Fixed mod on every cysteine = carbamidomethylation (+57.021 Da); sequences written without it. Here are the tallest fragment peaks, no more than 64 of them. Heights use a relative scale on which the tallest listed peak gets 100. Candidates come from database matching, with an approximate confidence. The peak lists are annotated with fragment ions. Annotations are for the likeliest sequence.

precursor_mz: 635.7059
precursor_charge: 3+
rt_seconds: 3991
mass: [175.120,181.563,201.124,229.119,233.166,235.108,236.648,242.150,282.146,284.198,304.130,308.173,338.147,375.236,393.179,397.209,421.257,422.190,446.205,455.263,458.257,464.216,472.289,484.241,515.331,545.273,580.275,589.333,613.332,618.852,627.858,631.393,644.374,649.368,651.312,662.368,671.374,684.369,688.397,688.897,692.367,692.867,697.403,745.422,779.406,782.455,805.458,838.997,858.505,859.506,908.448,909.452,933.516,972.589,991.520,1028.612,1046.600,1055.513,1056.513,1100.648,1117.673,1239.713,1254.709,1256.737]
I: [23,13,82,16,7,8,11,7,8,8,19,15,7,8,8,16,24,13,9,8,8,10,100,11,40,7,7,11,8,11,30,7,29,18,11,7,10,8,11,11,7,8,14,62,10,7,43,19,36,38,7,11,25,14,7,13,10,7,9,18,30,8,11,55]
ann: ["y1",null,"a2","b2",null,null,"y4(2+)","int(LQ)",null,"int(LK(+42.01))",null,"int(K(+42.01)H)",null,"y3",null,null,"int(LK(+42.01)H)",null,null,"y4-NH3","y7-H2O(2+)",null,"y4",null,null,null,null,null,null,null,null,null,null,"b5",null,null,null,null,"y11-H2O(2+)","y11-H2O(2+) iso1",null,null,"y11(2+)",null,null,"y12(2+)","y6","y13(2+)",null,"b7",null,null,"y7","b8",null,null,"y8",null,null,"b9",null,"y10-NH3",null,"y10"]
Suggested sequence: DILK(+42.01)HPLLQK(+42.01)YPSIR (prob. 90%)
Error: +3.9 ppm | Matched intensity: 53% | Cleavages seen: 10 of 14 | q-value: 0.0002 | From protein: Serine/threonine-protein kinase GIN4 (GIN4, Q12263) | Position in protein: 282-296 | Species: Saccharomyces cerevisiae | Measured neutral mass: 1904.096 Da | Order not shown by the fragments: D1-I2, P6-L7, K10-Y11, S13-I14

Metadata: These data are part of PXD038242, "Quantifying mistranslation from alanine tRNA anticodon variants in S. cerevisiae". The sample was taken from Saccharomyces cerevisiae. Conditions of this sample: material: cells; medium: medium lacking leucine and uracil. The protein sample was treated with trypsin for digestion. Instrument: Orbitrap Eclipse; fragmentation: HCD.